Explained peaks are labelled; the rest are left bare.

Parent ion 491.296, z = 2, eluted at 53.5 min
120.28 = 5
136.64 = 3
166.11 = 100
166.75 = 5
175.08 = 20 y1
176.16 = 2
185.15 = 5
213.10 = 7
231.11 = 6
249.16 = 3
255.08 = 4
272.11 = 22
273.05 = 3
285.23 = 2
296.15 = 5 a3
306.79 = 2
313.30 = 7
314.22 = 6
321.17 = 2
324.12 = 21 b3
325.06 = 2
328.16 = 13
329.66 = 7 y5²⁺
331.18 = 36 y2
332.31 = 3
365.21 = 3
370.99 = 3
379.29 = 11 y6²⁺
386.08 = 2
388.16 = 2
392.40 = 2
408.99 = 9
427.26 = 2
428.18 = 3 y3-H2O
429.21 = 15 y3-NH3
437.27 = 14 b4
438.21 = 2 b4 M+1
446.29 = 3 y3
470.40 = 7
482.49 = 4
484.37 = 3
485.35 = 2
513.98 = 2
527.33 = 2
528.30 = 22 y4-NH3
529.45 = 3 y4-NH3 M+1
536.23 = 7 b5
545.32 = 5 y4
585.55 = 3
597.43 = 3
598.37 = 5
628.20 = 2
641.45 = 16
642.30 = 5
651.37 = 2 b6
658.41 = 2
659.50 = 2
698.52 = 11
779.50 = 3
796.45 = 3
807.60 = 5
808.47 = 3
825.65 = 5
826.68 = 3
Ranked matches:
  [-17.0265]-QLVLVDRR (confident, 99%)
Modifications: cyclisation to pyroglutamate on the N-terminus
Formula: C43H76N14O12
Theoretical neutral mass: 980.5767 Da
Matched intensity: 36%
Source protein: Large ribosomal subunit protein uL2 (rplB, A9W4Q4)
Residues: 15-22
Observed mass: 980.577 Da
Stretches of unproven order: Q1-L2

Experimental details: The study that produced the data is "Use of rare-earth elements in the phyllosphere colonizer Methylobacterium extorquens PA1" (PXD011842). The sample derives from Methylorubrum extorquens PA1. Sample details: strain: PA1; material: bacterial cells. The proteins underwent trypsin digestion. The instrument in this experiment was Orbitrap Fusion; ions were fragmented by HCD. Low-resolution MS/MS; allow 0.5 m/z on fragment masses.